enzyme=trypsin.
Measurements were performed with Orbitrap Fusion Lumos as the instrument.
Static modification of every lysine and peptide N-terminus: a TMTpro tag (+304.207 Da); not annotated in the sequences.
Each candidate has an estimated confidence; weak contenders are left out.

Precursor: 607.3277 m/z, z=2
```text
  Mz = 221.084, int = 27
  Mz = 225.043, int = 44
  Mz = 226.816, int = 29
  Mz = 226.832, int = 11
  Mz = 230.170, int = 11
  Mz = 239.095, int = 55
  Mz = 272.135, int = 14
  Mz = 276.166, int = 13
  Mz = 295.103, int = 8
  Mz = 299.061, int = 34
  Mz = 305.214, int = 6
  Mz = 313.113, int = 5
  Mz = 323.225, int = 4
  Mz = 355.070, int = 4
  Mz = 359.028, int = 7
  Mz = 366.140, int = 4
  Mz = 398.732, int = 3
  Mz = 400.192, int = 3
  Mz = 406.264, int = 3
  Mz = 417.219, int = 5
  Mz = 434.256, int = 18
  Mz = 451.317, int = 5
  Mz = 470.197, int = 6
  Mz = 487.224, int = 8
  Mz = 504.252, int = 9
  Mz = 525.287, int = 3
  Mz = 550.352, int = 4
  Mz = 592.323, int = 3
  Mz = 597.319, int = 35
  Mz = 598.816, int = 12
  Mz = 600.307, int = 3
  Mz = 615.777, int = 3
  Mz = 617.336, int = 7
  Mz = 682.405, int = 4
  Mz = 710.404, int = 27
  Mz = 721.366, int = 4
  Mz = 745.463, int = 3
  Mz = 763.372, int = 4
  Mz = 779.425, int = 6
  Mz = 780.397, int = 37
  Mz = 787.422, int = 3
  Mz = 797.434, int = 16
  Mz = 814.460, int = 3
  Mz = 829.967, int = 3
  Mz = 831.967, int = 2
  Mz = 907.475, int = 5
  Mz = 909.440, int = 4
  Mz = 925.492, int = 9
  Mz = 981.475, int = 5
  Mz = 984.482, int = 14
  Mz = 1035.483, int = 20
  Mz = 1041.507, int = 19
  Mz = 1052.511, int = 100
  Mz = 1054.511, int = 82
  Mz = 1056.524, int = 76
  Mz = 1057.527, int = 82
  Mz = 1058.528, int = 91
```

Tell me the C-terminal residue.
Arginine [R].

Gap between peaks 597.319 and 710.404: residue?
Gap of 113.085 observed, consistent with residue mass 113.084 for leucine or isoleucine (L/I).

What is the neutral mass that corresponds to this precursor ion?
1212.641 Da; that is (m/z − 1.00728) times 2.

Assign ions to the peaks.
[(272.135, "y2-NH3"), (305.214, "cleaved tag"), (400.192, "y3-NH3"), (406.264, "a1"), (417.219, "y3"), (434.256, "b1"), (487.224, "y4-NH3"), (504.252, "y4"), (597.319, "b2"), (598.816, "precursor-NH3++"), (600.307, "y5-NH3"), (617.336, "y5"), (682.405, "a3"), (710.404, "b3"), (763.372, "y6-NH3"), (779.425, "b4-H2O"), (780.397, "y6"), (797.434, "b4"), (907.475, "b5-H2O"), (925.492, "b5")]

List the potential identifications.
EYLSQNR (0.99)

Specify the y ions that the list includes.
y3, y4, y5 and y6.

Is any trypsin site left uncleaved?
Count: 0.

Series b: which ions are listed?
b1, b2, b3, b4 and b5.